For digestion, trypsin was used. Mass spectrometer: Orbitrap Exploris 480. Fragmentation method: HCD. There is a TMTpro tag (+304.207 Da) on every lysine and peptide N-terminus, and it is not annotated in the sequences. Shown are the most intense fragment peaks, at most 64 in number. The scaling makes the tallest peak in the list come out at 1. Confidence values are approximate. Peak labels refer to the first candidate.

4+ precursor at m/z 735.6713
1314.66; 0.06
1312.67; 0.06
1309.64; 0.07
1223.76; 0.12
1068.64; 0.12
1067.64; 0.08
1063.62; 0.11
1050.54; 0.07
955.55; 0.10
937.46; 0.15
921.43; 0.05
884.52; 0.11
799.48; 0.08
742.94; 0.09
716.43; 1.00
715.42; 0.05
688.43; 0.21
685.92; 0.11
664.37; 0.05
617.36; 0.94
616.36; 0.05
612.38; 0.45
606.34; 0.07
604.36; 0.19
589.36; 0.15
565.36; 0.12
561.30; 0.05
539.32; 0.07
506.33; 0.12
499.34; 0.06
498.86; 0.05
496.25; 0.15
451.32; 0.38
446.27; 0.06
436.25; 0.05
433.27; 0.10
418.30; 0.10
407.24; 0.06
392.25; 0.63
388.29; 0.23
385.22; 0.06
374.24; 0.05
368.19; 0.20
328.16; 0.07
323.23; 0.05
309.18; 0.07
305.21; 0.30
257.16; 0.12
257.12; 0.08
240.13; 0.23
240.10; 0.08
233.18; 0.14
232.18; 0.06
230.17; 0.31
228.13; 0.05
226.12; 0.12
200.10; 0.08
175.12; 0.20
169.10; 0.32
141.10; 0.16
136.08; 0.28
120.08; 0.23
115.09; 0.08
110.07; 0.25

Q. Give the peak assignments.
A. y1 +K 451.32 | y2 +N 565.36 | y3(2+) +K 499.34 | y5 +PE 1223.76 | y5(2+) 612.38 | y6(2+) +F 685.92 | y7(2+) +N 742.94 | y8(2+) +L 799.48 | b1 +S 392.25 | b3 +PQ 617.36 | b4 +V 716.43 | b6 +PA 884.52 | b7 +A 955.55 | a3 589.36 | a4 688.43 | internal PA-CO 141.10 | internal PA 169.10 | internal AQ 200.10 | internal PQ 226.12 | internal QV 228.13 | internal PAA 240.13 | internal QQ 257.12 | internal AQQ 328.16 | internal PAAQ 368.19 | internal PAAQQ 496.25 | F immonium 120.08 | whole tag 305.21

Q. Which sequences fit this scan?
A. SPQVPAAQQMLNFPEKNK [almost certain, 99%]

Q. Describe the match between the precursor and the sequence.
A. The calculated m/z equals 735.6703; accordingly, the error equals +1.4 ppm.